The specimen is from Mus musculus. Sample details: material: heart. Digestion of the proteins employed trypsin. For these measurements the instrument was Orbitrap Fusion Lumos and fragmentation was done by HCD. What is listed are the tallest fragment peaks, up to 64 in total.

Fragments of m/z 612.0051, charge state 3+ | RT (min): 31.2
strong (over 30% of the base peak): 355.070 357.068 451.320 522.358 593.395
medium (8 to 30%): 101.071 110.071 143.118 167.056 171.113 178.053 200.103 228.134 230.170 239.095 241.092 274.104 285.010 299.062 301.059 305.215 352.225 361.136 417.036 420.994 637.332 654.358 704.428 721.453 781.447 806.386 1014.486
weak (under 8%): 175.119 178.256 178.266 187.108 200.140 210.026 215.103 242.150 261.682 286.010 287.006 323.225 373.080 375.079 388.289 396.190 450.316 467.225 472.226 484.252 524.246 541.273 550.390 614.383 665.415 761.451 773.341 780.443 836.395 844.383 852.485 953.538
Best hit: AVAQGNLSSADVQAAK(tmtpro) [99%]
Formula: C71[13C]7H133N21[15N]2O27
Calculated monoisotopic mass: 1832.9917 Da
Precursor mass error: +1.0 ppm
Matched intensity: 50%
From protein: Cytochrome b-c1 complex subunit 2, mitochondrial (Uqcrc2, Q9DB77)
Residues: 360-375
Measured neutral mass: 1832.993 Da
Labelled peaks:
- 101.071: Q immonium
- 143.118: a2
- 171.113: b2
- 187.108: internal DV-CO
- 200.103: internal AQ
- 200.140: internal NL-CO
- 215.103: internal DV
- 228.134: internal NL
- 242.150: b3
- 261.682: y2^2+
- 274.104: internal SAD
- 305.215: whole tag
- 361.136: internal SSAD
- 451.320: y1
- 522.358: y2
- 524.246: b6-NH3
- 541.273: b6
- 593.395: y3
- 637.332: b7-NH3
- 654.358: b7
- 704.428: y4-NH3
- 721.453: y4
- 1014.486: b11